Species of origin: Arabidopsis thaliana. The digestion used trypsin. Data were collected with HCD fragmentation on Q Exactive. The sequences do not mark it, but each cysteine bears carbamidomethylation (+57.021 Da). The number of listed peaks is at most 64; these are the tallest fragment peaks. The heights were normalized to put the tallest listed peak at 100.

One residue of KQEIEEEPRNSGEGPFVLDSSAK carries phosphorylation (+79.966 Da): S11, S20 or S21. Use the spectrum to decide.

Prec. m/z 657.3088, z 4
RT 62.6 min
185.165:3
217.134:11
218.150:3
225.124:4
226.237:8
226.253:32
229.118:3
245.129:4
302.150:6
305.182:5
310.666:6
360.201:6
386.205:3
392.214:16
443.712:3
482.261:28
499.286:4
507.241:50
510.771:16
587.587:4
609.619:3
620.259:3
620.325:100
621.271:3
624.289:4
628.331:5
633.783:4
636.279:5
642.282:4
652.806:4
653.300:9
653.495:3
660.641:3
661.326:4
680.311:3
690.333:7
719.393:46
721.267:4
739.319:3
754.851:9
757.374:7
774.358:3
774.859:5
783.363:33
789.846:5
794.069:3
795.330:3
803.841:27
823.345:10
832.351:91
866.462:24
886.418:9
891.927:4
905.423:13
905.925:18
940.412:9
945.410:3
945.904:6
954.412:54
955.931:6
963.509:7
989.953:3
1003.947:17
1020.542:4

Fits S11, not S20: y6 at 620.325, b14++ at 832.351 and b16++ at 954.412. There is a fit between y6 at 620.325, b14++ at 832.351 and b16++ at 954.412 and S11, and none between y6 at 620.325, b14++ at 832.351 and b16++ at 954.412 and S21. The site is S11, and the peptide is written KQEIEEEPRNS[+79.9663]GEGPFVLDSSAK.

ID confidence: 99%
Ions assigned: int(PF-CO) = 217.134, y2 = 218.150, int(LD) = 229.118, int(PF) = 245.129, y6-NH3++ = 302.150, y3 = 305.182, y6++ = 310.666, y7++ = 360.201, b3 = 386.205, y4 = 392.214, b7++ = 443.712, y9++ = 482.261, b4 = 499.286, y5 = 507.241, y10++ = 510.771, b15+++ = 587.587, y6 = 620.325, b5 = 628.331, precursor-H2O++++ = 652.806, b12-H3PO4++ = 690.333, y7 = 719.393, int(PRNS[+79.9663]GE) = 721.267, b12++ = 739.319, b13-H3PO4++ = 754.851, b6 = 757.374, b14-H3PO4++ = 783.363, b13-NH3++ = 795.330, b13++ = 803.841, b14-H2O++ = 823.345, b14++ = 832.351, y8 = 866.462, b7 = 886.418, b16-H3PO4++ = 905.423, b16-H3PO4++ M+1 = 905.925, b16-H2O++ = 945.410, b16-NH3++ = 945.904, b16++ = 954.412, y9 = 963.509, b17++ = 1003.947, y10 = 1020.542